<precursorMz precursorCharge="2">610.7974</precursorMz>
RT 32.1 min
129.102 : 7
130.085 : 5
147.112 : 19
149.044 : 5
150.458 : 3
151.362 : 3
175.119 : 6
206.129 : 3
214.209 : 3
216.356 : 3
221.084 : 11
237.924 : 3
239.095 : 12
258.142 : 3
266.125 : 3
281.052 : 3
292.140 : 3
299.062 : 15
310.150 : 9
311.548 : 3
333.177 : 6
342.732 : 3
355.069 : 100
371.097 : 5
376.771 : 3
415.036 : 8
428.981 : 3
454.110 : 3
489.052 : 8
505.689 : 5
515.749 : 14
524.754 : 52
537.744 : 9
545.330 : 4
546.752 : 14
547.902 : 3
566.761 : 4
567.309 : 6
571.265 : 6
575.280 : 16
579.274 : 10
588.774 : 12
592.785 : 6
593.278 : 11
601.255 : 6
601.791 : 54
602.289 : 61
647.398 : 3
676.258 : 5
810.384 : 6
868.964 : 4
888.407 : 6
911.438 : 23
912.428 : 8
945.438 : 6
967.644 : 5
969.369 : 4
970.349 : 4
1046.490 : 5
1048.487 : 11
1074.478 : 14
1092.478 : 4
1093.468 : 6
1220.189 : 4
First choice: ATHTQDVLGEK, carrying a sodium ion in place of a proton (+21.982 Da) at an undetermined site
ID confidence: 0.90
Protein match: Small ribosomal subunit protein uS3 (rps3, O60128)
Position in protein: 54-64
Measured neutral mass: 1219.580 Da
Ions assigned:
y1: 147.11
y3: 333.18
y5: 545.33
y7: 810.38
y8: 911.44
y9: 1048.49
y9++: 524.75
y10++: 575.28
b3: 310.15
b6: 676.26
b8: 888.41
b9: 945.44
b10: 1074.48
b10++: 537.74
y1-H2O: 129.10
y1-NH3: 130.09
y2-H2O: 258.14
y9-H2O++: 515.75
y10-NH3++: 566.76
b3-H2O: 292.14
a10: 1046.49
precursor-H2O++: 601.79
precursor-NH3++: 602.29

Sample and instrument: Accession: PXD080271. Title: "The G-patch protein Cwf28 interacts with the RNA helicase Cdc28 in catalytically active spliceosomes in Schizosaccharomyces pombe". The biological source of the sample is Schizosaccharomyces pombe. The sample: strain: h- cwf28-TAP::KanMX4; genotype: Cwf28 C-terminally TAP-tagged; material: tandem affinity purification eluate from cells; treatment: bait: Cwf28-TAP; medium: YE + 5S, 32 °C; extract: tandem affinity purification, tryptic digest. enzyme=trypsin. Spectra from LTQ Orbitrap Elite, fragmentation method HCD.